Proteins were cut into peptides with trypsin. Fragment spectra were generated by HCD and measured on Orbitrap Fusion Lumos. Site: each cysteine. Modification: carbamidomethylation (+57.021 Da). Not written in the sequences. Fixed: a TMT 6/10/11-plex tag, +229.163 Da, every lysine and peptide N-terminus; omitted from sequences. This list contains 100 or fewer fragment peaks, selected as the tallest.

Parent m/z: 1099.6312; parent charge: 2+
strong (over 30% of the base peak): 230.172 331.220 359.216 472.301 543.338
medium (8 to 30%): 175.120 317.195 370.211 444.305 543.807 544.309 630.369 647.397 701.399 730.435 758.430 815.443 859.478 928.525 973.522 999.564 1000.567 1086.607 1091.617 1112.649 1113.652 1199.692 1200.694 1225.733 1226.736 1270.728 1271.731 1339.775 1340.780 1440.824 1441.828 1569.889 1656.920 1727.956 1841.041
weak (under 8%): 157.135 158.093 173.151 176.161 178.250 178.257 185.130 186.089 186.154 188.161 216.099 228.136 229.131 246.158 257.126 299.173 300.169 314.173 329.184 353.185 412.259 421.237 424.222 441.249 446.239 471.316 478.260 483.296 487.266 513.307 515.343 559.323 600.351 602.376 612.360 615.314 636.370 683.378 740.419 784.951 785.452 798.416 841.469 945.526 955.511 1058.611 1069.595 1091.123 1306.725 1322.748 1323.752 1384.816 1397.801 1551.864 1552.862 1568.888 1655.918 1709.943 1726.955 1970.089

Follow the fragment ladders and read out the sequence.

In neutral form, the 2+ precursor at m/z 1099.6312 has a mass of 2197.248 Da.

y ladder as read from the C-terminus, with water plus a proton (19.018) as the base:
y1 175.120: +156.102 = R
y2 246.158: +71.038 = A
y3 317.195: +71.037 = A
y4 446.239: +129.044 = E
y5 559.323: +113.084 = L/I
y7 701.399: +142.076 = a gap consistent with A + A
y8 815.443: +114.044 = N
y9 928.525: +113.082 = L/I
y10 999.564: +71.039 = A
y11 1112.649: +113.085 = L/I
y12 1225.733: +113.084 = L/I
y13 1339.775: +114.042 = N
y14 1440.824: +101.049 = T
y16 1655.918: +215.094 = a gap that may be N + T, or Q + S (this step gives no order)
y17 1726.955: +71.037 = A
Step from the final y ion to the whole peptide (MH+): 471.30 = a gap that may be E + L/I, after taking off the terminal +229.16 (this step gives no order)

Reading from the N-terminal end, the b series starts at a proton (1.007):
b1 359.216: +358.209 = E with the terminal +229.16
b2 472.301: +113.085 = L/I
b3 543.338: +71.037 = A
b4 630.369: +87.031 = S
b5 758.430: +128.061 = Q
b6 859.478: +101.048 = T
b7 973.522: +114.044 = N
b8 1086.607: +113.085 = L/I
b9 1199.692: +113.085 = L/I
b10 1270.728: +71.036 = A
b? 1568.888: +298.160 = an unread stretch

Across the two ladders, b 1568.888 to the complement of y 701.399: 71.02 = A
Across the two ladders, b 1568.888 to the complement of y 559.323: 71.05 = A

Matched peptide: EIASQTNLLALNAAIEAAR. Calculated mass: 2197.227 Da. These steps cannot tell L from I.

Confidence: 0.99
Fragment assignments:
157.14,internal IA-CO
158.09,y1-NH3
175.12,y1
185.13,internal IA
186.09,internal NA
216.10,internal SQ
228.14,internal NL
229.13,y2-NH3
230.17,tag ion
246.16,y2
257.13,internal NAA
299.17,internal ALN
300.17,y3-NH3
314.17,internal AIE
317.20,y3
329.18,internal TNL
331.22,a1
359.22,b1
370.21,internal ALNA
412.26,internal NLLA
444.31,a2
446.24,y4
472.30,b2
515.34,a3
543.34,b3
559.32,y5
602.38,a4
612.36,b4-H2O
630.37,b4
701.40,y7
730.44,a5
740.42,b5-H2O
758.43,b5
784.95,y15++
798.42,y8-NH3
815.44,y8
841.47,b6-H2O
859.48,b6
928.53,y9
945.53,a7
955.51,b7-H2O
973.52,b7
999.56,y10
1000.57,y10 M+1
1058.61,a8
1086.61,b8
1091.12,prec-NH3++
1091.62,prec-NH3++ M+1
1112.65,y11
1113.65,y11 M+1
1199.69,b9
1200.69,b9 M+1
1225.73,y12
1226.74,y12 M+1
1270.73,b10
1271.73,b10 M+1
1322.75,y13-NH3
1323.75,y13-NH3 M+1
1339.78,y13
1340.78,y13 M+1
1440.82,y14
1551.86,b13-NH3
1552.86,b13-NH3 M+1
1568.89,b13
1655.92,y16
1709.94,y17-NH3
1726.96,y17